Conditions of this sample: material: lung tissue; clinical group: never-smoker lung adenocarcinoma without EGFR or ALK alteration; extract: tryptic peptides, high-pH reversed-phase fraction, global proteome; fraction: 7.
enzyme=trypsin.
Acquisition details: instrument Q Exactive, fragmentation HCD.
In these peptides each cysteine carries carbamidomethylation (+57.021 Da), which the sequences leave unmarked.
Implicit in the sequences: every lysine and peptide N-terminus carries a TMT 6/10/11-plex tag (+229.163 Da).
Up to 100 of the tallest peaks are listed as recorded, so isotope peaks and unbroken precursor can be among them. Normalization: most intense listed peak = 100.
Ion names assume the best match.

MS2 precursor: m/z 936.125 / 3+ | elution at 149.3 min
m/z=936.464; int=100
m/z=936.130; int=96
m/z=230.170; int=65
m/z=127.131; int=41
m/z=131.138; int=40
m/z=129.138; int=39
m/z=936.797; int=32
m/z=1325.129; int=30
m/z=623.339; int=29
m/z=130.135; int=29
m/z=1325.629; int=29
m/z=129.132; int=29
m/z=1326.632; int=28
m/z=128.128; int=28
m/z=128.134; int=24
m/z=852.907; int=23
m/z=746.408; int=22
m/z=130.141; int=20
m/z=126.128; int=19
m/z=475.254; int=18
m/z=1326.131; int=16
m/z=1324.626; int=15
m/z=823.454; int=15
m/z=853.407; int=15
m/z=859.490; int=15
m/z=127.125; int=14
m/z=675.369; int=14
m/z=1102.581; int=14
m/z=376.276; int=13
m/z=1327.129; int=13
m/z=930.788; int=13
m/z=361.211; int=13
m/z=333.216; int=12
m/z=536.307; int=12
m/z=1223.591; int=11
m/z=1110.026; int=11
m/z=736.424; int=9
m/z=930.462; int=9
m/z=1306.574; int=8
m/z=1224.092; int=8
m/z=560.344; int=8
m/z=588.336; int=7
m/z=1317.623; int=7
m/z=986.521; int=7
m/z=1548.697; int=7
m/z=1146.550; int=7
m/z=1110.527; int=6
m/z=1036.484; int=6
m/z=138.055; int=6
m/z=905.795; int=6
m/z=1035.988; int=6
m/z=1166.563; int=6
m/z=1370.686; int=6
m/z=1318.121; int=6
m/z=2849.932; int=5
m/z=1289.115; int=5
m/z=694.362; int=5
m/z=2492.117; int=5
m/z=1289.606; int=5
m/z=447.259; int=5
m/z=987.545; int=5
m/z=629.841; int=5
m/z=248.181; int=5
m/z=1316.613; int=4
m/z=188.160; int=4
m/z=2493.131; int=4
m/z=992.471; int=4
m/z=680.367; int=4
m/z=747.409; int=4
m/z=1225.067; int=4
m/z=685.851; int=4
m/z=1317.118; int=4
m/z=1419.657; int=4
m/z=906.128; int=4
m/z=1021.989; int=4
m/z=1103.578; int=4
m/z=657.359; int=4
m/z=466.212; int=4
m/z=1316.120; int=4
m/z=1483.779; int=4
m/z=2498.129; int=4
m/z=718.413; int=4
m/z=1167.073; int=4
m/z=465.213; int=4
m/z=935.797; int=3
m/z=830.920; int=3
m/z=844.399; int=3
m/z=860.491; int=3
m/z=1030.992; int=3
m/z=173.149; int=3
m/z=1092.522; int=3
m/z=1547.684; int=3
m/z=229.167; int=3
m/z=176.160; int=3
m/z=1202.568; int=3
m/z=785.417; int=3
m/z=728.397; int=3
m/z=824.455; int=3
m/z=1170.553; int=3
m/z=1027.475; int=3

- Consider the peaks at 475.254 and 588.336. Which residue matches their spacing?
  It works out to 113.082, which fits leucine or isoleucine (L/I) (residue mass 113.084).

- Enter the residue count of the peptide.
  19 residues.

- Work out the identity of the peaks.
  [(126.13, "reporter"), (127.13, "reporter"), (127.13, "reporter"), (128.13, "reporter"), (128.13, "reporter"), (129.13, "reporter"), (129.14, "reporter"), (130.14, "reporter"), (130.14, "reporter"), (131.14, "reporter"), (230.17, "whole tag"), (333.22, "a1"), (361.21, "b1"), (376.28, "y1"), (447.26, "a2"), (475.25, "b2"), (536.31, "y2"), (560.34, "a3"), (588.34, "b3"), (623.34, "y3"), (629.84, "b9++"), (657.36, "b4-H2O"), (675.37, "b4"), (685.85, "b10-NH3++"), (694.36, "b10++"), (718.41, "y4-H2O"), (728.40, "b5-H2O"), (736.42, "y4"), (746.41, "b5"), (747.41, "b5 isotope"), (823.45, "y5"), (824.46, "y5 isotope"), (830.92, "b12++"), (844.40, "y11-NH3++"), (852.91, "y11++"), (853.41, "y11++ isotope"), (859.49, "b6"), (860.49, "b6 isotope"), (930.46, "prec-NH3+++"), (936.13, "prec+++"), (936.46, "prec+++ isotope"), (936.80, "prec+++ 2nd isotope"), (986.52, "y6"), (987.55, "b7"), (992.47, "b14++"), (1021.99, "y14-H2O++"), (1030.99, "y14++"), (1035.99, "b15++"), (1036.48, "b15++ isotope"), (1092.52, "b16++"), (1102.58, "b8"), (1103.58, "b8 isotope"), (1110.03, "y16++"), (1110.53, "y16++ isotope"), (1146.55, "y7"), (1166.56, "y17++"), (1167.07, "y17++ isotope"), (1223.59, "y18++"), (1224.09, "y18++ isotope"), (1306.57, "y8"), (1370.69, "b10-NH3"), (1419.66, "y9"), (1483.78, "b11-NH3"), (1548.70, "y10")]

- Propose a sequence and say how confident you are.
  MNLSAIQDREICCYSISCK
Conf.: high, 90%

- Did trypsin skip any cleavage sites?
  1 skipped, after R9.

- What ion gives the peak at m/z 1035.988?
  The signal at m/z 1035.988 corresponds to b15++, namely the first 15 residues (MNLSAIQDREICCYS), charge 2+.

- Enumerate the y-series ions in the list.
  y1, y2, y3, y4, y5, y6, y7, y8, y9, y10, y11, y14, y16, y17 and y18.